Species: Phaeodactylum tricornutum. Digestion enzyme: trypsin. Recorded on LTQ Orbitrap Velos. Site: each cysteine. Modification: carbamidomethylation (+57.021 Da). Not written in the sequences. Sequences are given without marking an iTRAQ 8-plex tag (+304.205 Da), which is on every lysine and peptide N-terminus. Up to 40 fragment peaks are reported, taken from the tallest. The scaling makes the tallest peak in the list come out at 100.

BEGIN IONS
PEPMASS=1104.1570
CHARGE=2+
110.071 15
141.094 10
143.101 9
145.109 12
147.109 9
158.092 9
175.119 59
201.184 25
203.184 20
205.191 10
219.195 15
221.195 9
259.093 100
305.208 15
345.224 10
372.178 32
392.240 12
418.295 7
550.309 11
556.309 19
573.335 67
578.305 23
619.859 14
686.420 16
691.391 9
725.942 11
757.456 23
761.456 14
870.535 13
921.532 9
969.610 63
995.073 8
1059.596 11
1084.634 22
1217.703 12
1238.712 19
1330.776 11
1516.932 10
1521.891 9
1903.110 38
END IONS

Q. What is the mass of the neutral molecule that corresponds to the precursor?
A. Neutral mass: 2206.299 Da; formula: (m/z − 1.00728) × 2.

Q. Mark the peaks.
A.
y(1)-17 158.092
y(1) 175.119
b(1) 392.240
a(3) 550.309
y(5)-17 556.309
y(5) 573.335
b(3) 578.305
y(6) 686.420
b(4) 691.391
b(8)^2 725.942
y(7) 757.456
b(9)^2 761.456
y(8) 870.535
y(9) 969.610
y(10) 1084.634
b(6) 1238.712
y(11) 1516.932
b(9) 1521.891
b(13)-17 1903.110

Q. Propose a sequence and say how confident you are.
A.
1. SGELKDVLAIPTSIR | 99%

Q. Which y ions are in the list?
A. y1, y5, y6, y7, y8, y9, y10 and y11.

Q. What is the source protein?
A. ribose-5-phosphate isomerase (PTTT1_LOCUS7444, A0A8J9TF24), residues 91 to 105.